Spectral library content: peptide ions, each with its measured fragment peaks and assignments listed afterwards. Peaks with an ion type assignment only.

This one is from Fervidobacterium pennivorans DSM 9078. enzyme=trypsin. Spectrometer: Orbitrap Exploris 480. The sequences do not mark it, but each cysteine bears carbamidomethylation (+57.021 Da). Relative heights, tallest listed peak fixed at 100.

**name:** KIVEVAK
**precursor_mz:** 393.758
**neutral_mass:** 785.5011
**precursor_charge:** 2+
129.102:100 <y1-18>
130.086:22 <y1-17>
147.113:32 <y1>
185.165:3 <internal-IV-28>
200.140:5 <y2-18>
201.123:4 <y2-17>
213.159:6 <internal-IV>
214.191:4 <a2>
218.150:26 <y2>
224.175:4 <b2-18>
225.159:6 <b2-17>
229.118:13 <internal-VE>
242.188:3 <b2>
300.154:3 <internal-EVA>
313.262:1 <a3>
317.219:15 <y3>
324.229:2 <b3-17>
328.186:10 <internal-VEV>
341.256:2 <b3>
342.203:13 <internal-IVE>
385.245:20 <prec-17(2+)>
399.223:5 <internal-VEVA>
428.252:4 <y4-18>
441.270:4 <internal-IVEV>
446.260:11 <y4>
453.271:7 <b4-17>
470.298:4 <b4>
527.316:1 <y5-18>
541.370:3 <a5>
545.329:47 <y5>
552.337:3 <b5-17>
569.365:4 <b5>
612.410:2 <a6>
640.400:2 <b6>
658.413:39 <y6>
How sure: 99%